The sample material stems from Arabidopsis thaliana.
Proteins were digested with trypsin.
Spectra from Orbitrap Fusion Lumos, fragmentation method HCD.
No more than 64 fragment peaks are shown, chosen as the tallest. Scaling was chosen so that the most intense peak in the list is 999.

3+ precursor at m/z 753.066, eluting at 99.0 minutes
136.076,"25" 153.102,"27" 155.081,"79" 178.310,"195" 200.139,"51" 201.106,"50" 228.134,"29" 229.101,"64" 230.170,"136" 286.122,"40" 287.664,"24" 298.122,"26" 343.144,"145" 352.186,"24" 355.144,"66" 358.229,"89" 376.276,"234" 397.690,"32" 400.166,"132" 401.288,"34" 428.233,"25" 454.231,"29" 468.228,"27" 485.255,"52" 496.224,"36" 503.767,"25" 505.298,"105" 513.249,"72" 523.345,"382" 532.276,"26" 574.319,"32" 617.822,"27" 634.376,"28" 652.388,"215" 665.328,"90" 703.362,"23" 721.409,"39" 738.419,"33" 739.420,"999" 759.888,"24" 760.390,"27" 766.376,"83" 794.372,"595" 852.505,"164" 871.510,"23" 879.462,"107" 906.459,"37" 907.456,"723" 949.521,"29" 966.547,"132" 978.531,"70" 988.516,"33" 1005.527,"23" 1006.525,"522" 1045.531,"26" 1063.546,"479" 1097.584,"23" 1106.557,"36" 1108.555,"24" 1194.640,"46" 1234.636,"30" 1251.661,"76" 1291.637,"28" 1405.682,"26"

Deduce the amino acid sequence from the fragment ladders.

For the precursor at m/z 753.066 in charge state 3+, the neutral mass is 2256.176 Da.

The y ladder begins at 19.018 (water plus a proton) and is read from the C-terminus:
y1 376.276: +357.258 = K(+229.16)
y2 523.345: +147.069 = F
y3 652.388: +129.043 = E
y4 739.420: +87.032 = S
y5 852.505: +113.085 = L/I
y6 966.547: +114.042 = N
y7 1097.584: +131.037 = M
y8 1194.640: +97.056 = P
y9 1251.661: +57.021 = G
From the end of the y ladder to the whole peptide (MH+): 1005.52 = a gap of unknown composition

The b series goes from the N-terminus, and its starting value is a proton (1.007):
b1 358.229: +357.222 = Q with the terminal +229.16
b2 505.298: +147.069 = F
b3 665.328: +160.030 = C(+57.02)
b4 794.372: +129.044 = E
b5 907.456: +113.084 = L/I
b6 1006.525: +99.069 = V
b7 1063.546: +57.021 = G
b9 1291.637: +228.091 = maybe M + P, or N + N; order not shown
b10 1405.682: +114.045 = N

It matches [TMT6plex]-QFC[Carbamidomethyl]ELVGPMNISEFK[TMT6plex], which is 2256.169 Da by calculation. Telling L from I takes more than these masses.

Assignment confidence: 99%
Peak annotations: internal-GP 155.081; internal-NI-CO 200.139; internal-PM-CO 201.106; internal-NI 228.134; internal-PM 229.101; tag ion 230.170; internal-GPM 286.122; internal-PMN 343.144; b1 358.229; y1 376.276; internal-GPMN 400.166; b2 505.298; y2 523.345; y9-NH3(2+) 617.822; y3-H2O 634.376; y3 652.388; b3 665.328; y4-H2O 721.409; y4 739.420; a4 766.376; b4 794.372; y5 852.505; a5 879.462; b5 907.456; y6-NH3 949.521; y6 966.547; a6 978.531; b6-H2O 988.516; b6 1006.525; b7-H2O 1045.531; b7 1063.546; y7 1097.584; y8 1194.640; y9-NH3 1234.636; y9 1251.661; b9 1291.637; b10 1405.682